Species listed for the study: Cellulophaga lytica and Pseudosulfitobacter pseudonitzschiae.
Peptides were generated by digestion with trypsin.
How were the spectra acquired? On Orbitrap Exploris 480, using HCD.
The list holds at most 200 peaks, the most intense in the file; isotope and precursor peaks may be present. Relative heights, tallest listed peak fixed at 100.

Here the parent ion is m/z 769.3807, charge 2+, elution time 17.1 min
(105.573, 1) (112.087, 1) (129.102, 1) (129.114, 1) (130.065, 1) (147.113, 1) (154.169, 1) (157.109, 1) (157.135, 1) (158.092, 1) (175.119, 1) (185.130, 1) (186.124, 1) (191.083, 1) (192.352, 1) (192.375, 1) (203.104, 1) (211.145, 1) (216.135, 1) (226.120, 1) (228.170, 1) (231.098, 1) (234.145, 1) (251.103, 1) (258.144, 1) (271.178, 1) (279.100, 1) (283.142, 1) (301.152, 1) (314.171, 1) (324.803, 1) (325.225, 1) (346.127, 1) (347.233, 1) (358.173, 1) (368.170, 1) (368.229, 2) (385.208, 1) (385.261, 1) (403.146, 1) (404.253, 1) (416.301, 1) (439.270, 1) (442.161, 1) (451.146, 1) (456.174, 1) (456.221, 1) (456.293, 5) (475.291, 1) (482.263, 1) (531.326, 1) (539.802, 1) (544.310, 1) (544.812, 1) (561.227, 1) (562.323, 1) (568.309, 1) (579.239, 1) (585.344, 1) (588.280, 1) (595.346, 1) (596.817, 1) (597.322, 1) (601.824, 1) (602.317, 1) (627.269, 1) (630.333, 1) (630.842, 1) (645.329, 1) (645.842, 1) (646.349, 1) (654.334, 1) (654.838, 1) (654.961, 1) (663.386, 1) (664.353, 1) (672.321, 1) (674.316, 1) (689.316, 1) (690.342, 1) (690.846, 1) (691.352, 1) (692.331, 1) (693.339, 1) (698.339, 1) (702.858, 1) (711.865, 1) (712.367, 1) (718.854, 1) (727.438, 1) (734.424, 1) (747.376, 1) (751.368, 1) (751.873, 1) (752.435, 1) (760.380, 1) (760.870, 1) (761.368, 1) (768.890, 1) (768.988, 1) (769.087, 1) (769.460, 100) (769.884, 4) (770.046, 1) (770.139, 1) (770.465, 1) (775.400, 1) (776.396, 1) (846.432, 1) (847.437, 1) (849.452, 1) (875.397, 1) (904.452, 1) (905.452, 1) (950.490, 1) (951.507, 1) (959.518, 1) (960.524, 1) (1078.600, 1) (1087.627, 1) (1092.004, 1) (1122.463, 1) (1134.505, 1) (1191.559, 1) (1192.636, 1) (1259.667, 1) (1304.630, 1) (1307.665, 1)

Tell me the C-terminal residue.
Lysine [K].

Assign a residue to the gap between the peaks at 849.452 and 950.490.
Measured gap 101.038 versus residue mass 101.048: a match to threonine (T).

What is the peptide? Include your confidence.
TEDGGKTWTSAGLSK
Estimated confidence: confident, 99%

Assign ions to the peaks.
129.102: y(1)-H2O, 950.490: y(9), 760.380: p-H2O 2+, 654.334: y(13) 2+, 760.870: p-NH3 2+, 234.145: y(2), 849.452: y(8), 654.838: y(13) 2+ M+1, 544.310: y(6)-H2O, 596.817: y(12) 2+, 231.098: b(2), 147.113: y(1), 404.253: y(4), 1307.665: y(13), 646.349: y(7)-NH3, 689.316: b(7), 203.104: a(2), 562.323: y(6), 597.322: y(12) 2+ M+1, 761.368: p-NH3 2+ M+1, 1304.630: b(13), 475.291: y(5), 568.309: y(11) 2+, 1192.636: y(12), 645.329: y(13)-H2O 2+, 358.173: int DGGK, 216.135: y(2)-H2O, 718.854: y(14) 2+, 346.127: b(3), 1078.600: y(10), 442.161: b(5)-H2O, 875.397: b(8), 1134.505: b(11), 258.144: int GLS, 347.233: y(3), 539.802: y(10) 2+, 403.146: b(4)

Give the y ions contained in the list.
y1, y2, y3, y4, y5, y6, y8, y9, y10, y11, y12, y13 and y14.

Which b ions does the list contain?
b2, b3, b4, b7, b8, b11 and b13.